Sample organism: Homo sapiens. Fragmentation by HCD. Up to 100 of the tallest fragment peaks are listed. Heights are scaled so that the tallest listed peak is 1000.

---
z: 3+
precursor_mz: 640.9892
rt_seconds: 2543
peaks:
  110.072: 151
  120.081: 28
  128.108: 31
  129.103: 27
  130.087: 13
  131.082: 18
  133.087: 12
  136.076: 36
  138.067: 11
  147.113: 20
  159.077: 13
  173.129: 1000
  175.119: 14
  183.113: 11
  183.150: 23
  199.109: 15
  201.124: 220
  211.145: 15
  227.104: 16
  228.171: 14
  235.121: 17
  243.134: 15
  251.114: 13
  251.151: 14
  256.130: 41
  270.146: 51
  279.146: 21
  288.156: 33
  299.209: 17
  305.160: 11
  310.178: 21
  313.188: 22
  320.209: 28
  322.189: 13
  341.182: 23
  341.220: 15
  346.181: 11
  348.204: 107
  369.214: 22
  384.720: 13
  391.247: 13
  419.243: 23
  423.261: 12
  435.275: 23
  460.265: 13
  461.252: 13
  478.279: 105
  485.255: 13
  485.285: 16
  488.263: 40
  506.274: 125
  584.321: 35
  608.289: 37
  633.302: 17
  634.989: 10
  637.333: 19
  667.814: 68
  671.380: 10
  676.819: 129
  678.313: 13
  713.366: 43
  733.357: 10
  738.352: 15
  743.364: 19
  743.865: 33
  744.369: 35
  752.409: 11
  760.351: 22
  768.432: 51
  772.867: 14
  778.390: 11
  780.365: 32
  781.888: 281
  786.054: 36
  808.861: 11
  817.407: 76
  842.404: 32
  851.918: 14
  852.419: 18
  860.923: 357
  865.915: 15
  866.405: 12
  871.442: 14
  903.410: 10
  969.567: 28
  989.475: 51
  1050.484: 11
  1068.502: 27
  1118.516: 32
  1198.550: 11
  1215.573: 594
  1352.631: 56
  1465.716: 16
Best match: SLSAPLHPEFEEVYRF
Match confidence: 0.99
Lower-ranked matches: none found
Modified residues: none
Error: +2.1 ppm
Protein: Coiled-coil domain-containing protein 92 (CCDC92, Q53HC0)
Species: Homo sapiens
Precursor neutral mass: 1919.946 Da
Annotated peaks: 322.19 [y2], 485.26 [y3], 584.32 [y4], 713.37 [y5], 842.40 [y6], 989.48 [y7], 1118.52 [y8], 1215.57 [y9], 608.29 [y9^2], 1352.63 [y10], 676.82 [y10^2], 1465.72 [y11], 733.36 [y11^2], 781.89 [y12^2], 817.41 [y13^2], 860.92 [y14^2], 201.12 [b2], 288.16 [b3], 305.16 [y2-NH3], 1198.55 [y9-NH3], 667.81 [y10-H2O^2], 851.92 [y14-H2O^2], 183.11 [b2-H2O], 270.15 [b3-H2O], 341.18 [b4-H2O], 173.13 [a2], 634.99 [precursor-H2O^3], 131.08 [int SA-CO], 159.08 [int SA], 183.15 [int PL-CO], 199.11 [int PE-CO], 211.15 [int PL], 227.10 [int PE], 235.12 [int HP], 251.15 [int LH], 256.13 [int SAP], 348.20 [int PLH], 369.21 [int LSAP], 419.24 [int VYR], 110.07 [imm H], 120.08 [imm F], 136.08 [imm Y], 852.42 [y14-H2O^2 13C]